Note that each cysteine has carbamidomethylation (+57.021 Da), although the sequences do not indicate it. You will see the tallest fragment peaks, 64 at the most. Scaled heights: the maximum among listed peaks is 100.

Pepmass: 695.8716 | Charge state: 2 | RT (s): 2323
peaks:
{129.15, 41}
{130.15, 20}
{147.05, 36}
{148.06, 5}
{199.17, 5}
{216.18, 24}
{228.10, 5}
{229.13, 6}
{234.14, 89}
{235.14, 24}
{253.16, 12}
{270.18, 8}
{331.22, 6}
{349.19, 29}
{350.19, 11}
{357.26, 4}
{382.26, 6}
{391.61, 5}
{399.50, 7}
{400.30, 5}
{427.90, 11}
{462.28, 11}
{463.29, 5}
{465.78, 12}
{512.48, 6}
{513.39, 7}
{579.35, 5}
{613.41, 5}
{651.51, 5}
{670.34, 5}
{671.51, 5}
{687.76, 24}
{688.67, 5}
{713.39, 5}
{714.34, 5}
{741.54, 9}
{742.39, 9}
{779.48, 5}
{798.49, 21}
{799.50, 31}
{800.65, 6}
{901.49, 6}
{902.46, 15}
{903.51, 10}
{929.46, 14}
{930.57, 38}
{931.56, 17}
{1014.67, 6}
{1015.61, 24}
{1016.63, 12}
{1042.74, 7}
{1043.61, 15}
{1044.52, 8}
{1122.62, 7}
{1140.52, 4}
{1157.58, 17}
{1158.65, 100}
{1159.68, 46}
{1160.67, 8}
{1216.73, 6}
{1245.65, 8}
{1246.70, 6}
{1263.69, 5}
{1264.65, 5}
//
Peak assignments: 147.05 [y1], 234.14 [y2], 349.19 [y3], 462.28 [y4], 270.18 [b2], 613.41 [b5], 670.34 [b6], 741.54 [b7], 798.49 [b8], 929.46 [b9], 1157.58 [b11], 129.15 [y1-H2O], 216.18 [y2-H2O], 331.22 [y3-H2O], 253.16 [b2-NH3], 382.26 [b3-NH3], 1140.52 [b11-NH3], 713.39 [a7], 901.49 [a9], 1216.73 [a12]
Putative peptide: LRELTGAGMLDSK - 99%
Formula: C58H103N17O20S; Calculated monoisotopic mass: 1389.7286 Da; Error: +0.0 ppm; Share of listed intensity explained: 38%; Cleavages seen: 9 of 12; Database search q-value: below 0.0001; Taxon: Mycolicibacterium smegmatis; Stretches of unproven order: L1-R2, E3-T5

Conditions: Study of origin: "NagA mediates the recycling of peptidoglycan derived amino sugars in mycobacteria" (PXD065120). The sample material stems from Mycolicibacterium smegmatis. Experimental condition: material: whole cells; medium: Middlebrook 7H9; time: mid-exponential phase (OD600 0.8); genotype: nagA deletion mutant. The protease used was trypsin. The instrument in this experiment was Orbitrap Fusion. Fragment tolerance: 0.5 m/z.